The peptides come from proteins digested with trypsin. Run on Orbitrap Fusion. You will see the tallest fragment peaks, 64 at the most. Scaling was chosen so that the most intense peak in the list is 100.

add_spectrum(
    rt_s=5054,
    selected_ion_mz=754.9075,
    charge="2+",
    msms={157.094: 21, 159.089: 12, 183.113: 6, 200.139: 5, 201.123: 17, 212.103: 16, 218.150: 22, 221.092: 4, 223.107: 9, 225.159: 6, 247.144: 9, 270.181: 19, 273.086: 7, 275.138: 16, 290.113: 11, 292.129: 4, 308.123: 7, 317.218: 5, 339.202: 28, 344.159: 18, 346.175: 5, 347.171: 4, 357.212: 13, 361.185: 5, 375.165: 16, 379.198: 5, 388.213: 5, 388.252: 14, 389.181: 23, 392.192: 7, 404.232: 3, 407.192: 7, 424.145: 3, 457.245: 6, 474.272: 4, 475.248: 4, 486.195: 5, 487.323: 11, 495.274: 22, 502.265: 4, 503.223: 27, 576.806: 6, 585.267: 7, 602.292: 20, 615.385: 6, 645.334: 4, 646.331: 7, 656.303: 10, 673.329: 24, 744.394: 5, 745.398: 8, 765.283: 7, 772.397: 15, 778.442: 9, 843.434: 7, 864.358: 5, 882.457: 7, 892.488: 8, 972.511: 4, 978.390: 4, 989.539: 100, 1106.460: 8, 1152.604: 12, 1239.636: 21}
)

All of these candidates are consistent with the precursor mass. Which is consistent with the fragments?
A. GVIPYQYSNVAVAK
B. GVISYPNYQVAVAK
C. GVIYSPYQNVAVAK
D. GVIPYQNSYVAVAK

Answer B: GVISYPNYQVAVAK. How many b and y ions does each candidate match? 7 for A, 15 for B, 10 for C and 8 for D.

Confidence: near certain, 99%
Ion assignments:
mz,ion
218.150,y2 +AK
317.218,y3 +V
388.252,y4 +A
487.323,y5 +V
615.385,y6 +Q
778.442,y7 +Y
892.488,y8 +N
989.539,y9 +P
495.274,y9(2+)
1152.604,y10 +Y
576.806,y10(2+)
1239.636,y11 +S
157.094,b2 +GV
270.181,b3 +I
357.212,b4 +S
200.139,y2-18
201.123,y2-17
972.511,y9-17
339.202,b4-18
502.265,b5-18
212.103,int PN
292.129,int YQ
375.165,int YPN
503.223,int PNYQ
602.292,int PNYQV
673.329,int PNYQVA